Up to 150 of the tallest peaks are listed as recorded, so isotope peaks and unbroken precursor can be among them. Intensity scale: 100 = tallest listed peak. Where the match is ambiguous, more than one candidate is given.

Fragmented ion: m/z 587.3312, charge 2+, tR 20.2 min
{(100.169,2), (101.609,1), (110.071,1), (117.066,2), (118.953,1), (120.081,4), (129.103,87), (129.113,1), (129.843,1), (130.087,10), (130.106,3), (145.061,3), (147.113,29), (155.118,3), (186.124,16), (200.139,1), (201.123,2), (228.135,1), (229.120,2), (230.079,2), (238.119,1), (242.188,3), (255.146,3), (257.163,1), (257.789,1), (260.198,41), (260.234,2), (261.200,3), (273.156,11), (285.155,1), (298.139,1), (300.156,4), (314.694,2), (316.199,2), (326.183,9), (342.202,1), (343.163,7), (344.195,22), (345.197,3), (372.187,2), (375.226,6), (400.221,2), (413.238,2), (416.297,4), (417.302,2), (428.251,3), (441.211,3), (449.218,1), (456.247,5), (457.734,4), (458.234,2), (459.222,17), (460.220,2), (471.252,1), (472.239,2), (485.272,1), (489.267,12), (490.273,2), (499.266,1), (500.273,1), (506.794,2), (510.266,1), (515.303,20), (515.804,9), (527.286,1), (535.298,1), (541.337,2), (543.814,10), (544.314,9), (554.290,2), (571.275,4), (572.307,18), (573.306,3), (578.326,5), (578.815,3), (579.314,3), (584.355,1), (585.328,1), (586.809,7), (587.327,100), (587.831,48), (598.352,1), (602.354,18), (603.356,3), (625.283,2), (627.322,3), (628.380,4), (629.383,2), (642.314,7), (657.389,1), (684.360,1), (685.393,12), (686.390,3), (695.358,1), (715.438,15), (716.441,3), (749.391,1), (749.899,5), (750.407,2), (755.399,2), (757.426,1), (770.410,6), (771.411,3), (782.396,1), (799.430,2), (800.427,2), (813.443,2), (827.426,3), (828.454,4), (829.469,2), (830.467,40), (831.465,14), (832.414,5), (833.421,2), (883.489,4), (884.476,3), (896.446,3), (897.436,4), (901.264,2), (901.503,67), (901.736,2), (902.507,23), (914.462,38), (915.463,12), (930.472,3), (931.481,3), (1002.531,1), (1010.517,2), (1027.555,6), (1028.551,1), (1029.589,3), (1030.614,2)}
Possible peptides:
1. SGKADILNDIK 99%
PTMs: none
Molecular formula: C50H88N14O18
Calculated monoisotopic mass: 1172.6401 Da
Matched intensity: 86%
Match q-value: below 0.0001
Protein match: ATP synthase subunit alpha (atpA, Q72E02)
Taxon: Nitratidesulfovibrio vulgaris
Assigned peaks:
117.07,a2
129.10,y1-18
130.09,y1-17
145.06,b2
147.11,y1
186.12,int GK
200.14,int KA
201.12,int DI-28
228.14,int LN
229.12,int DI
230.08,int ND
242.19,y2-18
255.15,b3-18
257.16,int GKA
260.20,y2
261.20,y2 iso1
273.16,b3
300.16,int ADI
316.20,a4
326.18,b4-18
342.20,int DIL
343.16,int LND
344.20,b4
345.20,b4 iso1
372.19,int GKAD
375.23,y3
400.22,b8^2
413.24,int ADIL
428.25,int KADI
441.21,b5-18
449.22,b9-17^2
456.25,int DILN
457.73,b9^2
458.23,b9^2 iso1
459.22,b5
472.24,y4-17
489.27,y4
490.27,y4 iso1
506.79,y9-17^2
515.30,y9^2
515.80,y9^2 iso1
535.30,y10-17^2
543.81,y10^2
544.31,a6
572.31,b6
573.31,b6 iso1
578.33,p-18^2
578.82,p-17^2
579.31,p-17^2 iso1
585.33,y5-17
587.33,p^2
587.83,p^2 iso1
602.35,y5
603.36,y5 iso1
685.39,b7
715.44,y6
716.44,y6 iso1
799.43,b8
800.43,b8 iso1
813.44,y7-17
830.47,y7
831.47,y7 iso1
883.49,y8-18
884.48,y8-17
896.45,b9-18
897.44,b9-17
901.50,y8
902.51,y8 iso1
914.46,b9
915.46,b9 iso1
1010.52,b10-17
1027.56,b10
1028.55,b10 iso1
Another precursor seems to contribute: NRIDQFGVAEPDIRK, charge 3, m/z 586.65; its peaks: y3 416.30, b4 499.27, b5 627.32, y5 628.38, y6 757.43

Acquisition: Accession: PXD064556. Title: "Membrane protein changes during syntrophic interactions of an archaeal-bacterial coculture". Species in the dataset: Nitratidesulfovibrio vulgaris str. Hildenborough and Methanococcus maripaludis S2. The sample: material: whole cells; medium: CCMA medium, anaerobic, 37 °C; time: stationary phase. Digest: trypsin. The instrument in this experiment was Orbitrap Exploris 480; ions were fragmented by HCD.